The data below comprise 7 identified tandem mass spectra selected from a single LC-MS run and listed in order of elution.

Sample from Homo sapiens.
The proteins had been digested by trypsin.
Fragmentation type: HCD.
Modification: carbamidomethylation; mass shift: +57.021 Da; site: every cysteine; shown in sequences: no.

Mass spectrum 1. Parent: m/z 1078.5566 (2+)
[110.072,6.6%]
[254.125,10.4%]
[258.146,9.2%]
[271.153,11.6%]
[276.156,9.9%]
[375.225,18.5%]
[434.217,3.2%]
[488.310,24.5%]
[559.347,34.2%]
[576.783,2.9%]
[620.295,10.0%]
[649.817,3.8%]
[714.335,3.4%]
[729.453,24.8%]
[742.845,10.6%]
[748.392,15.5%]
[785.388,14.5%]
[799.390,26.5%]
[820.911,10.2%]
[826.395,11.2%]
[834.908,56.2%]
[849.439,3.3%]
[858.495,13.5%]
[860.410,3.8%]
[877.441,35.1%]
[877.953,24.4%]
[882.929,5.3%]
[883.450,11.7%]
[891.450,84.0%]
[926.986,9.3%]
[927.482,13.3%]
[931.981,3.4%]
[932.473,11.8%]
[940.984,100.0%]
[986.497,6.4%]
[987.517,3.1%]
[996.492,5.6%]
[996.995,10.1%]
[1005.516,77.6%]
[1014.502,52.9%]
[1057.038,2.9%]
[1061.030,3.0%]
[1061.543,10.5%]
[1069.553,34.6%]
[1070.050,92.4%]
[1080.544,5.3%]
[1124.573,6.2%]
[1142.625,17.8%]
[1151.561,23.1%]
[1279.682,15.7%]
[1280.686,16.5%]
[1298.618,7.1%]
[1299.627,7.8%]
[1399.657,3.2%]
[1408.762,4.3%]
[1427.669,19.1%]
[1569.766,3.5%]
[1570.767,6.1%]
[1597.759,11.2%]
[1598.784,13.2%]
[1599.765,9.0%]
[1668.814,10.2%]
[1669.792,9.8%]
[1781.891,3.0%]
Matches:
  NRYWKEHHFEGIALVEK (99%)
PTMs: none; Elemental formula: C100H146N28O26; Precursor mass error: +1.1 ppm; Species: Homo sapiens
Peak assignments:
m/z 276.16: y2
m/z 375.23: y3
m/z 488.31: y4
m/z 559.35: y5
m/z 729.45: y7
m/z 858.50: y8
m/z 1142.63: y10
m/z 1279.68: y11
m/z 271.15: b2
m/z 434.22: b3
m/z 620.30: b4
m/z 748.39: b5
m/z 877.44: b6
m/z 1014.50: b7
m/z 1151.56: b8
m/z 1298.62: b9
m/z 649.82: b9^2
m/z 1427.67: b10
m/z 714.34: b10^2
m/z 742.85: b11^2
m/z 1597.76: b12
m/z 799.39: b12^2
m/z 1668.81: b13
m/z 834.91: b13^2
m/z 1781.89: b14
m/z 891.45: b14^2
m/z 940.98: b15^2
m/z 1005.52: b16^2
m/z 258.15: y2-H2O
m/z 254.13: b2-NH3
m/z 860.41: b6-NH3
m/z 996.49: b7-H2O
m/z 826.40: b13-NH3^2
m/z 882.93: b14-NH3^2
m/z 931.98: b15-H2O^2
m/z 932.47: b15-NH3^2
m/z 997.00: b16-NH3^2
m/z 849.44: a6
m/z 986.50: a7
m/z 1569.77: a12
m/z 1069.55: precursor-H2O^2
m/z 1070.05: precursor-NH3^2
m/z 110.07: immonium H
m/z 1280.69: y11 isotope
m/z 1299.63: b9 isotope
m/z 1570.77: a12 isotope

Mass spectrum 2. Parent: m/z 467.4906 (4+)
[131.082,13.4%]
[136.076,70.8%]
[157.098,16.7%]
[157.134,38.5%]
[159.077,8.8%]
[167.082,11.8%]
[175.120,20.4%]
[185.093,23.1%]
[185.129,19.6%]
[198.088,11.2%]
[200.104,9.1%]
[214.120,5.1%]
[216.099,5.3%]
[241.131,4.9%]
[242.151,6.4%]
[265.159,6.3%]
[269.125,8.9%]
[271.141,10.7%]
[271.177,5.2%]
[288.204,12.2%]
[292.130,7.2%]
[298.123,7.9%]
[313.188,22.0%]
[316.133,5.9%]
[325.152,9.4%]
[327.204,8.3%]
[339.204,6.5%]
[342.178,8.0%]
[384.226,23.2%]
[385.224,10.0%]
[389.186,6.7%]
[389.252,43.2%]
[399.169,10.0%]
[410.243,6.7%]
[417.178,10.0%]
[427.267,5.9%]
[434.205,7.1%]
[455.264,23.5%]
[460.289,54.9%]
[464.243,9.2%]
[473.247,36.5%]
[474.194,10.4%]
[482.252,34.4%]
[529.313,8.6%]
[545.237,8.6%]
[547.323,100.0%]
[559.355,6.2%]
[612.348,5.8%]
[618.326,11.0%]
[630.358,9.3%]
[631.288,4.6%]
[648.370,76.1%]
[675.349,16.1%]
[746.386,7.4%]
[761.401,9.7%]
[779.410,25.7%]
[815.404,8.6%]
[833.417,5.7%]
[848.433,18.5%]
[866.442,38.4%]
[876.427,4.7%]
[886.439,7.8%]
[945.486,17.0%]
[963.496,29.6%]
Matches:
  ALQAAYGASAPSMTSATLR (99%)
PTMs: none; Elemental formula: C79H131N23O27S; Precursor mass error: +1.5 ppm; Species: Homo sapiens
Peak assignments:
m/z 175.12: y1
m/z 288.20: y2
m/z 389.25: y3
m/z 460.29: y4
m/z 547.32: y5
m/z 648.37: y6
m/z 779.41: y7
m/z 866.44: y8
m/z 963.50: y9
m/z 482.25: y9^2
m/z 185.13: b2
m/z 313.19: b3
m/z 384.23: b4
m/z 455.26: b5
m/z 618.33: b6
m/z 675.35: b7
m/z 746.39: b8
m/z 833.42: b9
m/z 271.18: y2-NH3
m/z 529.31: y5-H2O
m/z 265.16: y5-H2O^2
m/z 630.36: y6-H2O
m/z 761.40: y7-H2O
m/z 848.43: y8-H2O
m/z 945.49: y9-H2O
m/z 473.25: y9-H2O^2
m/z 815.40: b9-H2O
m/z 886.44: b10-H2O
m/z 157.13: a2
m/z 427.27: a5
m/z 131.08: int AS-CO
m/z 157.10: int PS-CO
m/z 159.08: int AS
m/z 167.08: int PS-H2O
m/z 185.09: int PS
m/z 198.09: int GAS-H2O
m/z 200.10: int QA
m/z 216.10: int GAS
m/z 242.15: int LQ
m/z 271.14: int QAA
m/z 292.13: int AYG
m/z 298.12: int PSM-H2O
m/z 316.13: int PSM
m/z 417.18: int PSMT
m/z 434.21: int QAAY
m/z 136.08: immonium Y

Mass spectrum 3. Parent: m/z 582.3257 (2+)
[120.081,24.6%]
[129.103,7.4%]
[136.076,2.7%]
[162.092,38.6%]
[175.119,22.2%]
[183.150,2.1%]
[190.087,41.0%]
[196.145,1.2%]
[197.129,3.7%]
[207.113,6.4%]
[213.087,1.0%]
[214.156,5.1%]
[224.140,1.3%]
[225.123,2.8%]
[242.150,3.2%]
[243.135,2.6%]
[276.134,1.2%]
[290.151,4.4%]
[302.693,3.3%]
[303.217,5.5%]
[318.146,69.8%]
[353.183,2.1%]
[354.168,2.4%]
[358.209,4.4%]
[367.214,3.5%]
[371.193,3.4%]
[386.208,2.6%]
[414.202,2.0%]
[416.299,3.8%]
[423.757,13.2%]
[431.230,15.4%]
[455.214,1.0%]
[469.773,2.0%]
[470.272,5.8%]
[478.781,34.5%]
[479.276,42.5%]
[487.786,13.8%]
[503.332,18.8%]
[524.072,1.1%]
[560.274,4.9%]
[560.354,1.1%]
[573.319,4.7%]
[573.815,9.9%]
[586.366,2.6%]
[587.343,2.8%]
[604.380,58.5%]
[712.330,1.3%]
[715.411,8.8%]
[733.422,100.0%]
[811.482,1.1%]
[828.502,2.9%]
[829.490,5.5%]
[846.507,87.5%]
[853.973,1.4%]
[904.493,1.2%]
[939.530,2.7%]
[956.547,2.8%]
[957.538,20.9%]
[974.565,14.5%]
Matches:
  [Acetyl]-FQLETSLKR (99%)
PTMs: acetylation on the N-terminus; Elemental formula: C52H86N14O16; Precursor mass error: +1.9 ppm; Species: Homo sapiens
Peak assignments:
m/z 175.12: y1
m/z 303.22: y2
m/z 416.30: y3
m/z 503.33: y4
m/z 604.38: y5
m/z 302.69: y5^2
m/z 733.42: y6
m/z 367.21: y6^2
m/z 846.51: y7
m/z 423.76: y7^2
m/z 974.57: y8
m/z 487.79: y8^2
m/z 190.09: b1
m/z 318.15: b2
m/z 431.23: b3
m/z 560.27: b4
m/z 586.37: y5-H2O
m/z 715.41: y6-H2O
m/z 358.21: y6-H2O^2
m/z 828.50: y7-H2O
m/z 956.55: y8-H2O
m/z 957.54: y8-NH3
m/z 478.78: y8-H2O^2
m/z 479.28: y8-NH3^2
m/z 414.20: b3-NH3
m/z 162.09: a1
m/z 290.15: a2
m/z 573.32: precursor-H2O^2
m/z 573.82: precursor-NH3^2
m/z 214.16: int QL-CO
m/z 225.12: int LE-H2O
m/z 242.15: int QL
m/z 243.14: int LE
m/z 353.18: int QLE-H2O
m/z 371.19: int QLE
m/z 120.08: immonium F

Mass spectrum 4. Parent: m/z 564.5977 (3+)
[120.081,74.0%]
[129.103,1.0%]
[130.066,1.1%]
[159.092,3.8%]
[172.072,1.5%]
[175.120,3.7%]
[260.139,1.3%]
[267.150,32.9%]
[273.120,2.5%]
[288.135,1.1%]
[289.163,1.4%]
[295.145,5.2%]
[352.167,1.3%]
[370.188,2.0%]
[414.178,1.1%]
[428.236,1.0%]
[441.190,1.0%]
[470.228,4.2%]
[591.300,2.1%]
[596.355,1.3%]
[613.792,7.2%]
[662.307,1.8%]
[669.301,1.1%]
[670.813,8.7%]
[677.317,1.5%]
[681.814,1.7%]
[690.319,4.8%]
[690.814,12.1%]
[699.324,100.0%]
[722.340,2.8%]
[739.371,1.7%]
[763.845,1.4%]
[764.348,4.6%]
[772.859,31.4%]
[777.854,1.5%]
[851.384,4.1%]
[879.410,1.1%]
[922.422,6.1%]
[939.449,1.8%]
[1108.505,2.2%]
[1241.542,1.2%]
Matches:
  FFGNTWAEMYRNR (99%)
PTMs: none; Elemental formula: C77H106N22O20S; Precursor mass error: +2.3 ppm; Species: Homo sapiens
Peak assignments:
m/z 175.12: y1
m/z 289.16: y2
m/z 739.37: y5
m/z 370.19: y5^2
m/z 939.45: y7
m/z 470.23: y7^2
m/z 613.79: y9^2
m/z 670.81: y10^2
m/z 699.32: y11^2
m/z 772.86: y12^2
m/z 295.15: b2
m/z 352.17: b3
m/z 428.24: y3-NH3
m/z 591.30: y4-NH3
m/z 722.34: y5-NH3
m/z 851.38: y6-NH3
m/z 922.42: y7-NH3
m/z 1108.51: y8-NH3
m/z 662.31: y10-NH3^2
m/z 690.32: y11-H2O^2
m/z 690.81: y11-NH3^2
m/z 764.35: y12-NH3^2
m/z 267.15: a2
m/z 172.07: int GN
m/z 260.14: int TW-CO
m/z 273.12: int GNT
m/z 288.14: int TW
m/z 120.08: immonium F
m/z 159.09: immonium W

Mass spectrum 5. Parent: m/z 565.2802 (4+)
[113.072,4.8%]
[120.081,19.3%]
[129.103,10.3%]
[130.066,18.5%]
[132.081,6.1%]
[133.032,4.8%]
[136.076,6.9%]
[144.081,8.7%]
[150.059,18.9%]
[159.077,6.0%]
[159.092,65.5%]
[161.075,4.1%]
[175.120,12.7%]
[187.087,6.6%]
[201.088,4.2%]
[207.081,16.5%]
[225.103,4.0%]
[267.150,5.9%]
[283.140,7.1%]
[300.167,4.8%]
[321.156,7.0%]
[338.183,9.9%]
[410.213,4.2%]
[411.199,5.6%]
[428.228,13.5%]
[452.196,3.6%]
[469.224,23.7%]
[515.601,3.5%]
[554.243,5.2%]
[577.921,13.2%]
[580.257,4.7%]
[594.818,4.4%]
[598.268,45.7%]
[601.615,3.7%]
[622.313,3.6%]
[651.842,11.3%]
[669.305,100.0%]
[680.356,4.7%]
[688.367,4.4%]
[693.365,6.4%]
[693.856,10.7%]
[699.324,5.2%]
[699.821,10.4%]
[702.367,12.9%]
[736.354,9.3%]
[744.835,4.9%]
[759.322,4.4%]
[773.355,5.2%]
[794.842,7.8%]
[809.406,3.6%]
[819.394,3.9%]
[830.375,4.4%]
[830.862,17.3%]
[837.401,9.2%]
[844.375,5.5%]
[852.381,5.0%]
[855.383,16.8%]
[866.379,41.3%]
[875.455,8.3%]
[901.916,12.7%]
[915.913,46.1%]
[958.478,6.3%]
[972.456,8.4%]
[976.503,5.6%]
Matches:
  NGKQPVGRFFGNTWAEMYR (99%)
PTMs: none; Elemental formula: C102H148N30O27S; Precursor mass error: +2.9 ppm; Species: Homo sapiens
Peak assignments:
m/z 175.12: y1
m/z 338.18: y2
m/z 469.22: y3
m/z 598.27: y4
m/z 669.31: y5
m/z 855.38: y6
m/z 300.17: b3
m/z 428.23: b4
m/z 594.82: b11^2
m/z 651.84: b12^2
m/z 702.37: b13^2
m/z 321.16: y2-NH3
m/z 452.20: y3-NH3
m/z 580.26: y4-H2O
m/z 283.14: b3-NH3
m/z 410.21: b4-H2O
m/z 411.20: b4-NH3
m/z 693.37: b13-H2O^2
m/z 693.86: b13-NH3^2
m/z 201.09: int AE
m/z 120.08: immonium F
m/z 136.08: immonium Y
m/z 159.09: immonium W

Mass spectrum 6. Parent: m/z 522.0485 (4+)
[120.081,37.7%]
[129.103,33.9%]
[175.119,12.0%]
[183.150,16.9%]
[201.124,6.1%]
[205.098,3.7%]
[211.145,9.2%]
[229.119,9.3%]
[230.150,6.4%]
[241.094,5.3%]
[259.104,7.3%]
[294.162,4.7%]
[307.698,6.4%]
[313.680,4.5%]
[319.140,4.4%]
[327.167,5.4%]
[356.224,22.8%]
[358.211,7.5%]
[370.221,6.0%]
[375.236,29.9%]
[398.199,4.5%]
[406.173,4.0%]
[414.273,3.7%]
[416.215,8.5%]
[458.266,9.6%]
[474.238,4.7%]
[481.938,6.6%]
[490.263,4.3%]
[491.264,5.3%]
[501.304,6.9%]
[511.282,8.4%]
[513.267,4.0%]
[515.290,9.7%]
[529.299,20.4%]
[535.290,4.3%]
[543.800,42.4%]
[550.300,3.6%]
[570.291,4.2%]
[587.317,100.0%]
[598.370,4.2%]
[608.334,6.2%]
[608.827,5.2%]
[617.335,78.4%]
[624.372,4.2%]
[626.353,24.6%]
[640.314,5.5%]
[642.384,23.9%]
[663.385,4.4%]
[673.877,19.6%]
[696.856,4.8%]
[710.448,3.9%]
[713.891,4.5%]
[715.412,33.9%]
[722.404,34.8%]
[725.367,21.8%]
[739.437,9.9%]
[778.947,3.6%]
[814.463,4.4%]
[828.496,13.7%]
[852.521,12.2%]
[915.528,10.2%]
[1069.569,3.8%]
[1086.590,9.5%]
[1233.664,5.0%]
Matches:
  IDTKAIPLFGNSLKPDSLR (99%)
PTMs: none; Elemental formula: C94H157N25O28; Precursor mass error: +0.9 ppm; Species: Homo sapiens
Peak assignments:
m/z 175.12: y1
m/z 375.24: y3
m/z 490.26: y4
m/z 587.32: y5
m/z 294.16: y5^2
m/z 715.41: y6
m/z 358.21: y6^2
m/z 828.50: y7
m/z 915.53: y8
m/z 515.29: y9^2
m/z 1086.59: y10
m/z 543.80: y10^2
m/z 1233.66: y11
m/z 617.34: y11^2
m/z 673.88: y12^2
m/z 722.40: y13^2
m/z 481.94: y13^3
m/z 778.95: y14^2
m/z 814.46: y15^2
m/z 229.12: b2
m/z 458.27: b4
m/z 529.30: b5
m/z 642.38: b6
m/z 739.44: b7
m/z 370.22: b7^2
m/z 852.52: b8
m/z 570.29: y5-NH3
m/z 1069.57: y10-NH3
m/z 535.29: y10-NH3^2
m/z 608.33: y11-H2O^2
m/z 608.83: y11-NH3^2
m/z 713.89: y13-NH3^2
m/z 624.37: b6-H2O
m/z 201.12: a2
m/z 501.30: a5
m/z 183.15: int IP-CO
m/z 205.10: int FG
m/z 211.15: int IP
m/z 230.15: int TK
m/z 241.09: int GNS-H2O
m/z 259.10: int GNS
m/z 319.14: int FGN
m/z 406.17: int FGNS
m/z 414.27: int TKAI
m/z 416.22: int DTKA
m/z 120.08: immonium F

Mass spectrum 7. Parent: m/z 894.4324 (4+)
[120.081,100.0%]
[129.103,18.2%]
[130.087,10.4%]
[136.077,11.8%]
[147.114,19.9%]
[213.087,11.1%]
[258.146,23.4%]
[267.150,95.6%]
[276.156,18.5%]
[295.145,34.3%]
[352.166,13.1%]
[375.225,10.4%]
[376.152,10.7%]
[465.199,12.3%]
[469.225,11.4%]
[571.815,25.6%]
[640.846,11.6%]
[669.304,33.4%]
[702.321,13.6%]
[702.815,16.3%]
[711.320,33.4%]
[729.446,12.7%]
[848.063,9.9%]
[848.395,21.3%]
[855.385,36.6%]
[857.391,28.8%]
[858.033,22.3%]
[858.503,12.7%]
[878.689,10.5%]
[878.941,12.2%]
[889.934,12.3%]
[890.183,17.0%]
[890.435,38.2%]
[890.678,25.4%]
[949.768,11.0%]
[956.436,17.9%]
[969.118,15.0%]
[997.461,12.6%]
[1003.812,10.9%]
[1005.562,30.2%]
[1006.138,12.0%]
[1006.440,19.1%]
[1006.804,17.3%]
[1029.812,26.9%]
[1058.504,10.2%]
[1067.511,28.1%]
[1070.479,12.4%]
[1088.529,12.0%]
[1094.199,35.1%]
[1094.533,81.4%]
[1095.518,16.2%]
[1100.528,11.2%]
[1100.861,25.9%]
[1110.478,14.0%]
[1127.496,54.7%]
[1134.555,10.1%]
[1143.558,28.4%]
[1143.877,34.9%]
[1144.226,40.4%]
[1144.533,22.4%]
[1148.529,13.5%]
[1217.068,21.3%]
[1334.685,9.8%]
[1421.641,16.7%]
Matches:
  FFGNTWAEM[Oxidation]YRNRYWKEHHFEGIALVEK (90%)
PTMs: oxidation on M9; Elemental formula: C167H232N44O43S; Precursor mass error: -1.0 ppm; Species: Homo sapiens
Peak assignments:
m/z 147.11: y1
m/z 276.16: y2
m/z 375.23: y3
m/z 729.45: y7
m/z 858.50: y8
m/z 1005.56: y9
m/z 571.82: y10^2
m/z 1094.20: y26^3
m/z 295.15: b2
m/z 352.17: b3
m/z 1148.53: b17^2
m/z 1217.07: b18^2
m/z 857.39: b19^3
m/z 1006.14: b23^3
m/z 1029.81: b24^3
m/z 1067.51: b25^3
m/z 1100.53: b26^3
m/z 1143.56: b27^3
m/z 129.10: y1-H2O
m/z 130.09: y1-NH3
m/z 258.15: y2-H2O
m/z 267.15: a2
m/z 889.93: precursor-H2O^4
m/z 890.18: precursor-NH3^4
m/z 120.08: immonium F
m/z 136.08: immonium Y
m/z 890.44: precursor-NH3^4 isotope
m/z 890.68: precursor-NH3^4 2nd isotope
m/z 1094.53: y26^3 isotope
m/z 1100.86: b26^3 isotope